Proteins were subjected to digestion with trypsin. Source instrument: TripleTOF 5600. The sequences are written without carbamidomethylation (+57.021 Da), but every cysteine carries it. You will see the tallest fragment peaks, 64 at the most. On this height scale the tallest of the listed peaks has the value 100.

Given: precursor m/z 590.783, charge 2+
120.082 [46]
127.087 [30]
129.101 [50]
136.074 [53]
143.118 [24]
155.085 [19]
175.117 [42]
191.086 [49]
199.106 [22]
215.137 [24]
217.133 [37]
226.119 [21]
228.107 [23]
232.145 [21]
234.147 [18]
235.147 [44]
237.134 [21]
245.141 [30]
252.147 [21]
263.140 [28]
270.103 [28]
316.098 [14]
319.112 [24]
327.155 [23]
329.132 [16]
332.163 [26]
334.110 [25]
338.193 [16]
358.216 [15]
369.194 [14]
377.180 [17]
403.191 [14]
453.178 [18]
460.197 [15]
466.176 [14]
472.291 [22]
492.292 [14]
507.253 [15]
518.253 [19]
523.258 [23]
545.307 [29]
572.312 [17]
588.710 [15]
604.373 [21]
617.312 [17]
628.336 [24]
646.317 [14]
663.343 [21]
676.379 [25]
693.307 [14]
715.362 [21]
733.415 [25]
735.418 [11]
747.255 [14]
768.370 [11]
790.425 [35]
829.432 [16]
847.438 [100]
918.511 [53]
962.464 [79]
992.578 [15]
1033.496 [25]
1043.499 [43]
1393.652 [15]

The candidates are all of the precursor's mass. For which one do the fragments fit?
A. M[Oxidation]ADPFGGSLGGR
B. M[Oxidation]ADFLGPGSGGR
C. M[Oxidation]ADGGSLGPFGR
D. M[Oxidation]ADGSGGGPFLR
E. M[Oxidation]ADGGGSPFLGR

E = M[Oxidation]ADGGGSPFLGR. Matched b and y fragment ions: 6 for A, 6 for B, 7 for C, 6 for D and 9 for E.

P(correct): 90%
Annotated peaks:
- 120.082: imm F
- 175.117: y1+
- 191.086: a2+
- 232.145: y2+
- 316.098: b3-H2O+
- 334.110: b3+
- 492.292: y4+
- 572.312: y5-NH3+
- 676.379: y6+
- 790.425: y8+
- 829.432: y9-H2O+
- 847.438: y9+
- 962.464: y10+
- 1033.496: y11+